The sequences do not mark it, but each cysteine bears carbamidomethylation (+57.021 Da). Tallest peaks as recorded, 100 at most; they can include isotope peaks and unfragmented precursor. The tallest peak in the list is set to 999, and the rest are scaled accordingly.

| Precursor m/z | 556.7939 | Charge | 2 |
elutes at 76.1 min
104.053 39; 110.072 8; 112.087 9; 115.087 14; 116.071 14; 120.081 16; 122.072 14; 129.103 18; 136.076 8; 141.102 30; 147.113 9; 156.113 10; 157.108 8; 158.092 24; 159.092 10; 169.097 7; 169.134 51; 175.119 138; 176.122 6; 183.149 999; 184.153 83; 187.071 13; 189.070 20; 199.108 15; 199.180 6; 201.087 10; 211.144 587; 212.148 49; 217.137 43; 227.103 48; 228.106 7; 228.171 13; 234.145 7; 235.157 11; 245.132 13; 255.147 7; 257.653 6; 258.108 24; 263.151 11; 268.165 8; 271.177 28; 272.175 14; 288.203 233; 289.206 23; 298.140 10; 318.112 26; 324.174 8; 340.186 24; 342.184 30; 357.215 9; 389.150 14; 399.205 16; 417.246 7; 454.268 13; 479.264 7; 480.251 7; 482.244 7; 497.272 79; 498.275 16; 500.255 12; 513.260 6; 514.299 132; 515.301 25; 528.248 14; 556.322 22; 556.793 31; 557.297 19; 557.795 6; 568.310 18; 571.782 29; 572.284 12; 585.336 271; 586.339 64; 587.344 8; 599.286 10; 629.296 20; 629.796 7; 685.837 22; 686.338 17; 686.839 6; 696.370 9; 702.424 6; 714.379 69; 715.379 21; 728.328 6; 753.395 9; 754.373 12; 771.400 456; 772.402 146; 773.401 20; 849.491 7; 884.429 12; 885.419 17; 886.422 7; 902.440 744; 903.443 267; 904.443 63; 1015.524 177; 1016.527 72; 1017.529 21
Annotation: M immonium at 104.053; R-NH3 immonium at 112.087; internal AP-CO at 141.102; y1-H2O at 157.108; y1-NH3 at 158.092; internal AP at 169.097; y1 at 175.119; y1 M+1 at 176.122; a2 at 183.149; a2 M+1 at 184.153; internal GE at 187.071; internal MG at 189.070; internal PE-CO at 199.108; internal EA at 201.087; b2 at 211.144; b2 M+1 at 212.148; internal LM-CO at 217.137; internal PE at 227.103; internal PE M+1 at 228.106; internal LM at 245.132; internal GEA at 258.108; y2-NH3 at 271.177; y2 at 288.203; y2 M+1 at 289.206; internal EAP at 298.140; internal MGE at 318.112; b3-H2O at 324.174; internal PEL at 340.186; b3 at 342.184; internal MGEA at 389.150; b4 at 399.205; y3 at 417.246; y4-NH3 at 497.272; y4-NH3 M+1 at 498.275; a5 at 500.255; y4 at 514.299; y4 M+1 at 515.301; b5 at 528.248; p^2 at 556.793; p^2 M+1 at 557.297; p^2 M+2 at 557.795; y5-NH3 at 568.310; y5 at 585.336; y5 M+1 at 586.339; y5 M+2 at 587.344; b6 at 599.286; y6-H2O at 696.370; y6 at 714.379; y6 M+1 at 715.379; y7-H2O at 753.395; y7-NH3 at 754.373; y7 at 771.400; y7 M+1 at 772.402; y7 M+2 at 773.401; y8-H2O at 884.429; y8-NH3 at 885.419; y8-NH3 M+1 at 886.422; y8 at 902.440; y8 M+1 at 903.443; y8 M+2 at 904.443; y9 at 1015.524; y9 M+1 at 1016.527; y9 M+2 at 1017.529
ID: PLMGEAPELR
ID confidence: near certain
Also possible: none
Mods: none
Precursor error: +3.3 ppm
Bond coverage: 9 of 9

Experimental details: The sample comes from Homo sapiens. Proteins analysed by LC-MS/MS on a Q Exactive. Experimental condition: method: Q Exactive, LC-MS/MS. Peptides were generated by digestion with trypsin. The fragments were produced by HCD.